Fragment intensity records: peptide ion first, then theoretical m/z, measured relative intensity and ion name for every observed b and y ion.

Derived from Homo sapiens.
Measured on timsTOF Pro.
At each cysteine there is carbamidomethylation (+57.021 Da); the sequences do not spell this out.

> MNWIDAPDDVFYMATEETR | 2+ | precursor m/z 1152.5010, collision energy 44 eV
246.091 : 89 "b2";
276.167 : 100 "y2";
432.170 : 56 "b3";
545.254 : 51 "b4";
635.299 : 82 "y5";
660.281 : 26 "b5";
706.337 : 94 "y6";
731.318 : 61 "b6";
837.377 : 72 "y7";
1058.425 : 50 "b9";
1147.509 : 42 "y9";
1246.577 : 41 "y10";
1304.562 : 72 "b11"

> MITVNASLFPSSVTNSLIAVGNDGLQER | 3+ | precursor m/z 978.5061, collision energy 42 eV
304.162 : 85 "y2";
346.180 : 60 "b3";
432.220 : 49 "y3";
529.765 : 100 "y10++";
559.291 : 57 "b5";
602.326 : 80 "y5";
630.328 : 79 "b6";
717.353 : 29 "y6";
743.386 : 24 "y14++";
830.444 : 30 "b8";
831.396 : 55 "y7";
888.417 : 10 "y8";
977.512 : 56 "b9";
979.003 : 73 "y19++";
987.485 : 45 "y9";
1058.522 : 65 "y10";
1152.595 : 81 "y22++";
1171.607 : 29 "y11"

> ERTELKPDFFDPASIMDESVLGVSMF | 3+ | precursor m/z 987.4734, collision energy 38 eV
297.127 : 66 "y2";
384.159 : 86 "y3";
516.241 : 63 "b4";
540.249 : 53 "y5";
629.325 : 95 "b5";
653.333 : 100 "y6";
689.836 : 87 "b11++";
752.401 : 95 "y7";
757.420 : 39 "b6";
817.396 : 81 "b14++";
839.433 : 74 "y8";
873.938 : 57 "b15++";
939.459 : 69 "b16++";
1154.544 : 40 "b20++";
1211.086 : 35 "b21++";
1239.597 : 42 "b22++";
1289.131 : 43 "b23++";
1332.647 : 80 "b24++";
1485.696 : 8 "y14"

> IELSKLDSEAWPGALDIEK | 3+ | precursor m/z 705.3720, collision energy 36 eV
309.179 : 47 "y5++";
504.266 : 43 "y4";
550.293 : 35 "y10++";
571.345 : 100 "b5";
684.429 : 35 "b6";
715.844 : 29 "y13++";
772.386 : 47 "y14++"

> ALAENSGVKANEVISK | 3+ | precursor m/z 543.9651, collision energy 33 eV
234.145 : 54 "y2";
575.340 : 51 "y5";
623.344 : 85 "y12++";
689.383 : 100 "y6";
723.383 : 26 "y14++";
742.391 : 58 "b15++";
870.468 : 31 "b9";
888.515 : 85 "y8";
1044.605 : 59 "y10"

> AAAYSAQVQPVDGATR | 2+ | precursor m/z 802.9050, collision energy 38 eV
404.225 : 30 "y4";
519.252 : 62 "y5";
535.251 : 34 "b6";
663.310 : 100 "b7";
715.373 : 53 "y7";
762.378 : 47 "b8";
843.432 : 61 "y8";
890.437 : 44 "b9";
942.500 : 49 "y9";
1070.559 : 38 "y10";
1141.596 : 15 "y11";
1228.628 : 58 "y12";
1391.691 : 41 "y13"

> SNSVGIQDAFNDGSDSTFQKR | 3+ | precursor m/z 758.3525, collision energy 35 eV
289.114 : 93 "b3";
445.204 : 50 "b5";
558.288 : 37 "b6";
570.768 : 79 "y10++";
578.341 : 48 "y4";
679.389 : 23 "y5";
701.323 : 40 "y12++";
736.842 : 83 "y13++";
766.421 : 37 "y6";
794.355 : 52 "y14++";
858.385 : 44 "y15++";
881.448 : 25 "y7";
914.927 : 38 "y16++";
943.437 : 100 "y17++";
992.972 : 57 "y18++";
1025.501 : 45 "y9";
1036.488 : 55 "y19++";
1254.571 : 71 "y11";
1472.676 : 22 "y13"

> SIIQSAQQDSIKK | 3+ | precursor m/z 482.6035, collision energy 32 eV
295.679 : 7 "y5++";
475.324 : 64 "y4";
502.772 : 78 "y9++";
590.351 : 17 "y5";
718.409 : 58 "y6";
846.468 : 100 "y7";
917.505 : 60 "y8";
1004.537 : 69 "y9"

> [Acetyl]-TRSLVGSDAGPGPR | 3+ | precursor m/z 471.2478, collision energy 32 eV
272.172 : 100 "y2";
634.839 : 85 "y13++";
656.373 : 51 "b6";
669.331 : 51 "y7";
756.363 : 92 "y8";
912.453 : 56 "y10"

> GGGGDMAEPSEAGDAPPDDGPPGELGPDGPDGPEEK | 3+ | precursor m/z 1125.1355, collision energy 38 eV
675.240 : 90 "b8";
771.352 : 58 "y7";
795.868 : 100 "y16++";
824.378 : 41 "y17++";
987.932 : 69 "y20++";
1036.458 : 76 "y21++";
1040.453 : 72 "y10";
1059.405 : 19 "b12";
1071.977 : 95 "y22++";
1097.475 : 35 "y11";
1158.001 : 58 "y24++";
1302.490 : 17 "b15";
1350.083 : 57 "y28++"

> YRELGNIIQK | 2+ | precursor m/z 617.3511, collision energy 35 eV
388.255 : 99 "y3";
672.404 : 94 "y6";
733.363 : 85 "b6";
785.488 : 77 "y7";
846.447 : 100 "b7";
914.531 : 63 "y8";
959.531 : 87 "b8";
1087.589 : 89 "b9"

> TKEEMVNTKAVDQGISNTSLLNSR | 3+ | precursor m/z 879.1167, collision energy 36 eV
359.193 : 96 "b3";
552.804 : 64 "y10++";
1017.494 : 76 "b19++";
1104.601 : 42 "y10";
1203.600 : 62 "y22++";
1231.635 : 100 "b11";
1267.648 : 65 "y23++"

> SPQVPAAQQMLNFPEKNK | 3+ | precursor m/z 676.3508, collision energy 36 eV
261.156 : 60 "y2";
313.151 : 66 "b3";
389.251 : 69 "y3";
412.219 : 64 "b4";
509.272 : 88 "b5";
518.293 : 45 "y4";
615.346 : 65 "y5";
651.346 : 49 "b7";
762.414 : 100 "y6";
808.417 : 36 "y14++";
876.457 : 63 "y7";
907.463 : 48 "b9";
1038.504 : 37 "b10"